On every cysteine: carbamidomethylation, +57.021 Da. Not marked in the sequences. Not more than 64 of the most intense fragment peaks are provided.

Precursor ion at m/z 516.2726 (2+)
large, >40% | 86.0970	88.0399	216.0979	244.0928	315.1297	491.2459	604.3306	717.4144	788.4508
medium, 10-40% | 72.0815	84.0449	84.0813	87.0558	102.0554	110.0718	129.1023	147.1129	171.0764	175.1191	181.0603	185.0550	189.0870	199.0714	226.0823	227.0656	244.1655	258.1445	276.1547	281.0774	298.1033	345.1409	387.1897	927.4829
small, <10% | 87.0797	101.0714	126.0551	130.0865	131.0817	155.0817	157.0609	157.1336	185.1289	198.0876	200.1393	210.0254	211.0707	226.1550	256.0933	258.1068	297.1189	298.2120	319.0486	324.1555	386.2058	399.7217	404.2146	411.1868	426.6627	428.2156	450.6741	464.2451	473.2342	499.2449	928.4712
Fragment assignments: y1 = 147.1129 | y2 = 276.1547 | y3 = 404.2146 | y4 = 491.2459 | y5 = 604.3306 | y6 = 717.4144 | y7 = 788.4508 | b2 = 244.0928 | b3 = 315.1297 | b4 = 428.2156 | y1-18 = 129.1023 | y1-17 = 130.0865 | y2-18 = 258.1445 | y3-18 = 386.2058 | y3-17 = 387.1897 | y4-18 = 473.2342 | b2-18 = 226.0823 | b2-17 = 227.0656 | b3-18 = 297.1189 | b3-17 = 298.1033 | b4-17 = 411.1868 | a1 = 87.0558 | a2 = 216.0979 | int(AL-28) = 157.1336 | int(AL) = 185.1289 | int(QE) = 258.1068 | int(ALI) = 298.2120 | int(SQE) = 345.1409 | E-18 immonium = 84.0449 | K-17 immonium = 84.0813 | L/I immonium = 86.0970 | Q immonium = 101.0714 | E immonium = 102.0554
Assignment: NEALISQEK [0.99]
Modifications: none
Molecular formula: C43H74N12O17
Calculated mass: 1030.5295 Da
Explained intensity: 74%
Cleavages seen: 7 of 8
Neutral mass: 1030.531 Da
Order not shown by the fragments: N1-E2

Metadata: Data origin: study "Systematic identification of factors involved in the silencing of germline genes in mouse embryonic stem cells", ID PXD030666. Sample species: Mus musculus. The sample: material: embryonic stem cells; genotype: Usp7 knockout; treatment: anti-USP7 immunoprecipitation; extract: USP7 immunoprecipitate. The digest was prepared with trypsin. Instrument | Q Exactive Plus.